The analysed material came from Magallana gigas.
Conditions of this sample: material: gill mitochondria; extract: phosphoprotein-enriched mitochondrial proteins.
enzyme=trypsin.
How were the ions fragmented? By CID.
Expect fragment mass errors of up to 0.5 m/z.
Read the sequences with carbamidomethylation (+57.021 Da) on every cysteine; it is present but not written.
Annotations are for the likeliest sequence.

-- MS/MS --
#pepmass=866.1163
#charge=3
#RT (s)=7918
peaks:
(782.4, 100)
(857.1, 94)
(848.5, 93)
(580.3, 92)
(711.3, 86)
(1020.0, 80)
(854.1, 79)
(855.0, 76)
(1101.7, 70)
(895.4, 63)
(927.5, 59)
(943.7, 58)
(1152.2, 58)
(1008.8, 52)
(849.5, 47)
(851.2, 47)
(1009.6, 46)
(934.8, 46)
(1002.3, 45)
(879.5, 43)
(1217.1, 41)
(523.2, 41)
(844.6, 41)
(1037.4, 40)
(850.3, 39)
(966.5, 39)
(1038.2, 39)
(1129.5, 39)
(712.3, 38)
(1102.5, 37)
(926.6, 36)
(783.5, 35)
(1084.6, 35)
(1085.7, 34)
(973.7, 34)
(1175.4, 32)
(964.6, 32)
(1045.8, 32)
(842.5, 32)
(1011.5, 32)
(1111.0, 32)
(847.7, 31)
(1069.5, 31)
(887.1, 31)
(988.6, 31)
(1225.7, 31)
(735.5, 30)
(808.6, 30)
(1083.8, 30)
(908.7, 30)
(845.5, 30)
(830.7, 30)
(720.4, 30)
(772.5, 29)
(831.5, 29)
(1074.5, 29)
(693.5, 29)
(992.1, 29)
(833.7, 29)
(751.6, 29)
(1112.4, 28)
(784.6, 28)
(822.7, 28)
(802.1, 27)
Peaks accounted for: 523.2: y4; 580.3: y5 +G; 711.3: y6 +M; 782.4: y7 +A; 895.4: y8 +L; 966.5: y9 +A; 1129.5: y10 +Y; 943.7: b18++; 1037.4: b20++ +MG; 1101.7: b21++ +Q; 1152.2: b22++ +T; 1225.7: b23++ +F; 992.1: y18-H2O++; 712.3: y6 13C; 783.5: y7 13C
Interpretation: LSAVKPLTDNEDIAYALAMGQTFK (90%)
Mods: none | Formula: C116H186N28O37S | Monoisotopic mass: 2595.3254 Da | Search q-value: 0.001 | Protein: Uncharacterized protein (A0A8W8HQ94) | Location: 398-421 | Precursor neutral mass: 2595.327 Da | Order taken from the database: L1-A14